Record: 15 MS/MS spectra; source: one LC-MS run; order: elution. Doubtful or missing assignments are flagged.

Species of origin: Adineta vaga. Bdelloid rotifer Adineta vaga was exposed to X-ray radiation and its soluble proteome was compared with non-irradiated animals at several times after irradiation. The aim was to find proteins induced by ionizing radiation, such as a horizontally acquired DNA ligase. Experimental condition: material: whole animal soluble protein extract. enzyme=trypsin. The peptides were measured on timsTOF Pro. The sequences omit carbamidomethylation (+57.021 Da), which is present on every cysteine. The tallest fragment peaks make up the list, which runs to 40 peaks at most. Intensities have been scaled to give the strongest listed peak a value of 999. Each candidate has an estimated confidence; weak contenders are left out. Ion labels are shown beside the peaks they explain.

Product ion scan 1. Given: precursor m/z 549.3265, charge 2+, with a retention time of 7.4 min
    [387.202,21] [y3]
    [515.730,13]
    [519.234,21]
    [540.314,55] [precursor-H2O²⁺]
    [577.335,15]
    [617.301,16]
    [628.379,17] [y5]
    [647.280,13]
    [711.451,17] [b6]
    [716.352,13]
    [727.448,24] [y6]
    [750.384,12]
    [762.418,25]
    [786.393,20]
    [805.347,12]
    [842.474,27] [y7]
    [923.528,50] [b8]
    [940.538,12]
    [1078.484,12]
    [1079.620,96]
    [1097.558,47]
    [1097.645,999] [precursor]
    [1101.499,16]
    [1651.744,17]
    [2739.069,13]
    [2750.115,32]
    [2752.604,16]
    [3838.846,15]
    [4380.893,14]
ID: VRDVLKPDR
Probability correct: 0.90

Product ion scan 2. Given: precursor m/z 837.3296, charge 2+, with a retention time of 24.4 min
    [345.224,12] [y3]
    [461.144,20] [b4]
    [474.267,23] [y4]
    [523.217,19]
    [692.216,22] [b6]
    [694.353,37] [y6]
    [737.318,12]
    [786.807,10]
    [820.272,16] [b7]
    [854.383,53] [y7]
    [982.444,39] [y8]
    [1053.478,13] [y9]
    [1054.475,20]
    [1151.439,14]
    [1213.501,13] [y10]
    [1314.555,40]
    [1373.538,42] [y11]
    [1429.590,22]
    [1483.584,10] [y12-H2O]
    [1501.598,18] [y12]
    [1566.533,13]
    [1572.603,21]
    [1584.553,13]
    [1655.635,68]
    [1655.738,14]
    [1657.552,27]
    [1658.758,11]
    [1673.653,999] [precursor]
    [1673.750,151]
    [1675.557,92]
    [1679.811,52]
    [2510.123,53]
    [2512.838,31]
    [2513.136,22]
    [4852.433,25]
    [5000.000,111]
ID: DGQCCAQCGYEVAR
Probability correct: 0.90

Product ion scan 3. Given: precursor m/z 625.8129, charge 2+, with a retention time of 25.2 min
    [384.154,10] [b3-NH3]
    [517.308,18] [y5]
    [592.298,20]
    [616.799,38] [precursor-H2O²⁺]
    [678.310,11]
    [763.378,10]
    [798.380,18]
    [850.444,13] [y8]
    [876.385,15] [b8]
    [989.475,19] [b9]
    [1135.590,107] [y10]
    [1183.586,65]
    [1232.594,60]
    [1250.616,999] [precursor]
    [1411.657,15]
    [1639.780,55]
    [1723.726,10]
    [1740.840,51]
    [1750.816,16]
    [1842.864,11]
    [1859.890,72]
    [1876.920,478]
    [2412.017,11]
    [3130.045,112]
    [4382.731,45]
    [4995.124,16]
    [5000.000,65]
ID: DREFGEAAISR
Probability correct: 0.90

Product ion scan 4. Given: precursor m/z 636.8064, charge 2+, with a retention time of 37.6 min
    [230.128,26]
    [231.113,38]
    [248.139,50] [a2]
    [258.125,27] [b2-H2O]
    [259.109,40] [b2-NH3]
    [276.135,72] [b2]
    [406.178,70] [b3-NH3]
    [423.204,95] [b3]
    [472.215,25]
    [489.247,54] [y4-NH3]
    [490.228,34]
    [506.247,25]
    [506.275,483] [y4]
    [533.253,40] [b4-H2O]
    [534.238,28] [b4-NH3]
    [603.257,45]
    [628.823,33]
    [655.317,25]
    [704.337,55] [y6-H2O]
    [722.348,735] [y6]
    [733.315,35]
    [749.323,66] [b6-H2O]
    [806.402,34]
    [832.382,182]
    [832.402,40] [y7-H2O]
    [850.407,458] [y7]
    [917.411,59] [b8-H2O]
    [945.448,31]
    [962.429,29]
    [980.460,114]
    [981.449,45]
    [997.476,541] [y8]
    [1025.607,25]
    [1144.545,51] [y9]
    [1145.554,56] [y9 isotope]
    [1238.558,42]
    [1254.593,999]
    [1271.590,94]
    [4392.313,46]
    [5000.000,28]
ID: QFFQSEPAYR
Probability correct: 0.99

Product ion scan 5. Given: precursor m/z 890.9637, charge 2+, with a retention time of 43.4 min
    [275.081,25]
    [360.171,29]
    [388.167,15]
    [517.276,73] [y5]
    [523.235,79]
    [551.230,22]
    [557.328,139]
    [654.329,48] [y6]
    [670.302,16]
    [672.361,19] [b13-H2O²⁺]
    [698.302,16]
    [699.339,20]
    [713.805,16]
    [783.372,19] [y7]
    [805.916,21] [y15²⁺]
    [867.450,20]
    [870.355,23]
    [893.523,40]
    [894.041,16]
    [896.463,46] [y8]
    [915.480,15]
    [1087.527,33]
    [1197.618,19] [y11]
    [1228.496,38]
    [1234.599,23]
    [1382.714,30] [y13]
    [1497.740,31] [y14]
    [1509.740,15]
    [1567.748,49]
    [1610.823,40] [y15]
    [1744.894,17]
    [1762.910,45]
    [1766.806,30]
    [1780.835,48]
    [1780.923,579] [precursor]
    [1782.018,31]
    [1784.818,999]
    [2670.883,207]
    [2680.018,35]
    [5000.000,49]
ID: GLIDGQSTIIEHPTSGR
Probability correct: 0.90

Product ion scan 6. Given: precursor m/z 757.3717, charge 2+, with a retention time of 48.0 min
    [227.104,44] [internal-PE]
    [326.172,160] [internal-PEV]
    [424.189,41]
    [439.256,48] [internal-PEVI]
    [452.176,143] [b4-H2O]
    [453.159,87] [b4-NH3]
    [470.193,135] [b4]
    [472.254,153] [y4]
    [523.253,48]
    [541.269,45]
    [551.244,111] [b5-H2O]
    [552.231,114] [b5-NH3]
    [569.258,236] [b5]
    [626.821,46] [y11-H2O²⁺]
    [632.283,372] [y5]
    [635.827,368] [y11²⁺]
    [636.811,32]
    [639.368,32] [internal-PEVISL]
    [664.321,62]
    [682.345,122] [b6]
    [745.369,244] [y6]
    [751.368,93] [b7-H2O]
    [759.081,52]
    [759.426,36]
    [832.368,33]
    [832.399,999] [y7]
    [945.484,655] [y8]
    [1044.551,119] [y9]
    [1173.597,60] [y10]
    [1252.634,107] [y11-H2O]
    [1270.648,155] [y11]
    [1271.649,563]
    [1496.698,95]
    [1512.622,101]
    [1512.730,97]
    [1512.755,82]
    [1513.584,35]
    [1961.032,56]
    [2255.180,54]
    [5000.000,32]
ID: ENPEVISLCPEAR
Probability correct: 0.99

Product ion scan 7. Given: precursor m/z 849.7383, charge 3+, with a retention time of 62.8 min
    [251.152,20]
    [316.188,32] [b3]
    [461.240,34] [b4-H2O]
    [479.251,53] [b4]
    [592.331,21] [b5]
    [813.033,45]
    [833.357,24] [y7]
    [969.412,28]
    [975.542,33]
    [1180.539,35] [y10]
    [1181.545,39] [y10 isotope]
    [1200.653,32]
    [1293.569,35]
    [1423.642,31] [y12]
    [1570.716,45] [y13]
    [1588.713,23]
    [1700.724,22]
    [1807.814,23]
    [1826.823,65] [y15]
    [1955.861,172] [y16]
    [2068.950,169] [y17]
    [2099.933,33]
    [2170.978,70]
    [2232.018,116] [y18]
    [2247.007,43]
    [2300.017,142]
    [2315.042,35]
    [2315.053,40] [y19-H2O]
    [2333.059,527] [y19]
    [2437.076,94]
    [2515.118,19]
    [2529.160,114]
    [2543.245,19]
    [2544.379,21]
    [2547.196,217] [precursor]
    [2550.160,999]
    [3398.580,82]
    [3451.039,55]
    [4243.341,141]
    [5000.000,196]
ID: TITYLEQQFENPLHSHGFDDR
Probability correct: 0.90

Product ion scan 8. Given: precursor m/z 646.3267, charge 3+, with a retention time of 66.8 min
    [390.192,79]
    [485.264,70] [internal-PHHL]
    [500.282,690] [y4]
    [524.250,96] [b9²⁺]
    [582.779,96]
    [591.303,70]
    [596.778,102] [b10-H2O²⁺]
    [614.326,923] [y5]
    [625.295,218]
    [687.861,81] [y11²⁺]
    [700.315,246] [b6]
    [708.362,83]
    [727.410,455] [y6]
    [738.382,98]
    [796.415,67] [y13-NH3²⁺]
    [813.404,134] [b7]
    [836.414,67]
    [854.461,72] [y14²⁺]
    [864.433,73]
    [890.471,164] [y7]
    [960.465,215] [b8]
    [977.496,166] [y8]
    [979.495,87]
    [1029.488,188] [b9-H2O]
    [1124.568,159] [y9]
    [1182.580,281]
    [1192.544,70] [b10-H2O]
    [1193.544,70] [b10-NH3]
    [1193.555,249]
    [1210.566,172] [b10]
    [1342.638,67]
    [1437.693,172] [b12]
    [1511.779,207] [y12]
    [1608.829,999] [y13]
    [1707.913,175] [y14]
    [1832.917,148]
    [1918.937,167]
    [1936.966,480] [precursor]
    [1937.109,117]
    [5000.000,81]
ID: DNVPHHLFSYINPLDR
Probability correct: 0.99

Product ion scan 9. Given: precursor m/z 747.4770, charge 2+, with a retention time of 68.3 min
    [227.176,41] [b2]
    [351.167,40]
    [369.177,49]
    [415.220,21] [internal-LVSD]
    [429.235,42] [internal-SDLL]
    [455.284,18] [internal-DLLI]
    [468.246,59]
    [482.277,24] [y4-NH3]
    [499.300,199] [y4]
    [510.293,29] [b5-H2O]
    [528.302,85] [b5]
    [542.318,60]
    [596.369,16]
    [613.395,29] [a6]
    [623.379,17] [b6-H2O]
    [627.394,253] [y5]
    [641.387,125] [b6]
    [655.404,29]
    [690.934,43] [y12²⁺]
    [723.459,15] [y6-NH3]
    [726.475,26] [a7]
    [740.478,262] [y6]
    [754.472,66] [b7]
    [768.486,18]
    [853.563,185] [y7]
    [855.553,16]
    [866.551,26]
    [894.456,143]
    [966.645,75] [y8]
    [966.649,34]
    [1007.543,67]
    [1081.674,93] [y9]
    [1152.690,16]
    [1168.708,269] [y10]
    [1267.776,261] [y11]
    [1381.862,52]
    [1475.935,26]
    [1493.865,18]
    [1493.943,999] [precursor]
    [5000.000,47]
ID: LLVSDLLIKPVQR
Probability correct: 0.99

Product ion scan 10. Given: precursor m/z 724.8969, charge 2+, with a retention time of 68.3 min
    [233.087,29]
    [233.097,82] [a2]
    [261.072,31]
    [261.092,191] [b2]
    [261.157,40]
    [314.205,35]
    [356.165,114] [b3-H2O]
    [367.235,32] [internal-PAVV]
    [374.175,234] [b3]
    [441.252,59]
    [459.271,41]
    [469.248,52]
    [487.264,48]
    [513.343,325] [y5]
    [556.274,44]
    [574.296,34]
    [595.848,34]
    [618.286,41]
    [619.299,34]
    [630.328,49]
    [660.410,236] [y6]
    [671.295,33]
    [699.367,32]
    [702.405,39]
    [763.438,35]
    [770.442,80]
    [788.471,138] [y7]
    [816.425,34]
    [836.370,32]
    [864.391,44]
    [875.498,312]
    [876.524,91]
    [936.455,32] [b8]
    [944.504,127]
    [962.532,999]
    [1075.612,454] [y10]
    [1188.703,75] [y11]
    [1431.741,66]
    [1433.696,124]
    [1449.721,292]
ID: EMLVSTQFPAVVK
Probability correct: 0.60
Could also be: EMLVTSQFPAVVK, 0.25
The order of two neighbouring residues is in doubt.

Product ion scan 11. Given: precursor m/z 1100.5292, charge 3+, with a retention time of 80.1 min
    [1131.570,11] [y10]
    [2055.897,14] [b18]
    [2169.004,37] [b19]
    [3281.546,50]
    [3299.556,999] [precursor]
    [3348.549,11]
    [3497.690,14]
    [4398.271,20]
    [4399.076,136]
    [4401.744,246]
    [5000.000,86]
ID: HATSGTAFPQCQFDHWALLPGEPFELNTK
Probability correct: 0.60

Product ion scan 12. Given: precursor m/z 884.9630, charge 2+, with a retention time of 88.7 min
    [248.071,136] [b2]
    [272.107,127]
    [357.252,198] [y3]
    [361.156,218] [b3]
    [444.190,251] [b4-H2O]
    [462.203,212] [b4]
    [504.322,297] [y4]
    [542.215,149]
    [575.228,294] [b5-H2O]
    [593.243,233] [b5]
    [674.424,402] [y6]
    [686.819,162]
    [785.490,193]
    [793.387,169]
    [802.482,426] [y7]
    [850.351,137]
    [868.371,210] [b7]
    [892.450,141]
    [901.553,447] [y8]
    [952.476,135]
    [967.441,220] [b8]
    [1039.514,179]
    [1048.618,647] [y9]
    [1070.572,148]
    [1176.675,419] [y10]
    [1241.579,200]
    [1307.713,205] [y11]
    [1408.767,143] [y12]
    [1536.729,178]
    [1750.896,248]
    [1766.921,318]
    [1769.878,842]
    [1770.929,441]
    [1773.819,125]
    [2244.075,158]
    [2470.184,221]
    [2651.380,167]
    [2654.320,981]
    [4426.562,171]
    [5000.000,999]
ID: SCLTMQFVQGIFLPK
Probability correct: 0.99

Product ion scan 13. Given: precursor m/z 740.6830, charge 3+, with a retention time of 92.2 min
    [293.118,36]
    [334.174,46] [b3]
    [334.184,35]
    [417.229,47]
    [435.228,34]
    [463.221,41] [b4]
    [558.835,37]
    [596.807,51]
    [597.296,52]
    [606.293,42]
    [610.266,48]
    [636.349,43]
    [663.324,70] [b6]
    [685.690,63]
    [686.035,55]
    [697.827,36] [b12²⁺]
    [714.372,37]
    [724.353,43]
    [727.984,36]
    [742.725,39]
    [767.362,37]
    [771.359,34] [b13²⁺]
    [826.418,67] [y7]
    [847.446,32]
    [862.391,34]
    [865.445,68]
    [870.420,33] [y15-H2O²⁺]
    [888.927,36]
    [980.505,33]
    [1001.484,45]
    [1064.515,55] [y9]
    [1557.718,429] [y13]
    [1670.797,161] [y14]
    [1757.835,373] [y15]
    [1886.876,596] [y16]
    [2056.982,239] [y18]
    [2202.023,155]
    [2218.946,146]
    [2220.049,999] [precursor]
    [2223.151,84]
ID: YGIESIYQAMTHFACLSTK
Probability correct: 0.90

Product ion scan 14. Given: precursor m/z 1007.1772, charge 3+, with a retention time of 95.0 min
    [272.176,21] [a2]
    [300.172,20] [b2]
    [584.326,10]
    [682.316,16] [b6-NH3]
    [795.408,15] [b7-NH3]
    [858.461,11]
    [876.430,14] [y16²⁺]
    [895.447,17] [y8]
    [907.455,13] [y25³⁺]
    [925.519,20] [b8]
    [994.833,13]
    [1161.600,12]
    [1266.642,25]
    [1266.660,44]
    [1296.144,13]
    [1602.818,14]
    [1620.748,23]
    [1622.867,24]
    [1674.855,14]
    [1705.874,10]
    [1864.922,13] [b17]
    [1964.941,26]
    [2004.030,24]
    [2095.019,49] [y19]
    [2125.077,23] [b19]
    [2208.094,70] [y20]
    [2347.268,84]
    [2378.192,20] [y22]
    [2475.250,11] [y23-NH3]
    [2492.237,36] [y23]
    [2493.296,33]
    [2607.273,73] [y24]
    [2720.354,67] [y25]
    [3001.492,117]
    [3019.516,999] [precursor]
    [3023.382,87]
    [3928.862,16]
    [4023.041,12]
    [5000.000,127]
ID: WLIDNGLIQNTSEHTAAFLFNETGLSK
Probability correct: 0.90

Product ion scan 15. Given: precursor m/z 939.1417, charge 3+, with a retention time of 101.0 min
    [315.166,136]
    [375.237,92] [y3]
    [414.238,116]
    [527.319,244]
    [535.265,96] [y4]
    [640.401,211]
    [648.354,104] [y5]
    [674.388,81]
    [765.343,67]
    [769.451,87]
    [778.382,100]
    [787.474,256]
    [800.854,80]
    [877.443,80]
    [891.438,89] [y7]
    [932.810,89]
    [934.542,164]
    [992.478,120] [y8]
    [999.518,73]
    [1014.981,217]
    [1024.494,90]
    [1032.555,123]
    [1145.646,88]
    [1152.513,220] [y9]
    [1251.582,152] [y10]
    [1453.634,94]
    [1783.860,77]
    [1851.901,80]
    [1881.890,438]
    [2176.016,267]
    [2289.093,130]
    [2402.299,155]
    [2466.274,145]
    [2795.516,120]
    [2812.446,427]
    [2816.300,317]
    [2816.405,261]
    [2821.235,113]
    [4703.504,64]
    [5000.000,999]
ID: SNVVILFFPLAFTDVCTNELCSIR
Probability correct: 0.90